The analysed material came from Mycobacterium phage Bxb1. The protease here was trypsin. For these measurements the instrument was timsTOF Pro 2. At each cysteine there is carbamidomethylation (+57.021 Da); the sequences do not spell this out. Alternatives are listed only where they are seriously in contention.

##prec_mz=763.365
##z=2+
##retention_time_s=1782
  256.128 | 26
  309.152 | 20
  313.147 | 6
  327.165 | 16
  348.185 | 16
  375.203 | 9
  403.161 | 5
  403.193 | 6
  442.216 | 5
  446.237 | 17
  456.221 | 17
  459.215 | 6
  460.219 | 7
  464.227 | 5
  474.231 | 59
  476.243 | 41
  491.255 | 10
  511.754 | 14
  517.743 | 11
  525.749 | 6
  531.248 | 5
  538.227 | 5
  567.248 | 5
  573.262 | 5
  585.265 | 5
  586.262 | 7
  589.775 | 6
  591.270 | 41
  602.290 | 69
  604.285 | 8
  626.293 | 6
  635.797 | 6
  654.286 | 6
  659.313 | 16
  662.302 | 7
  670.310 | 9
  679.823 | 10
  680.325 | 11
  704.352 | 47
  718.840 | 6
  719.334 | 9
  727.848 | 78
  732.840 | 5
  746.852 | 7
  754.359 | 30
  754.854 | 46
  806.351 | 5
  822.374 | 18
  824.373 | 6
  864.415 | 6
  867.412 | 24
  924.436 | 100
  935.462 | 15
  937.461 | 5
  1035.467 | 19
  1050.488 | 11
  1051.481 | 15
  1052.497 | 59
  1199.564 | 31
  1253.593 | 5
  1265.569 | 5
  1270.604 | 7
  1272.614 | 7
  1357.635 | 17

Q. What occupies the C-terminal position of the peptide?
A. Lysine, symbol K.

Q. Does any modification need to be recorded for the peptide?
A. None to report.

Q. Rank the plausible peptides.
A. APSAFQGYLDQSNK [0.99]

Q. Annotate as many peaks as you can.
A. 256.128 is b3; 309.152 is b4-18; 327.165 is b4; 348.185 is y3; 403.193 is internal PSAF; 446.237 is a5; 456.221 is b5-18; 459.215 is y4-17; 474.231 is b5; 476.243 is y4; 517.743 is y9-18^2; 573.262 is y5-18; 585.265 is b6-17; 591.270 is y5; 602.290 is b6; 635.797 is y11^2; 659.313 is b7; 670.310 is y12-18^2; 704.352 is y6; 718.840 is y13-18^2; 719.334 is y13-17^2; 727.848 is y13^2; 754.359 is p-18^2; 754.854 is p-17^2; 822.374 is b8; 867.412 is y7; 924.436 is y8; 935.462 is b9; 1035.467 is y9-17; 1050.488 is b10; 1052.497 is y9; 1199.564 is y10; 1265.569 is b12; 1270.604 is y11; 1357.635 is y12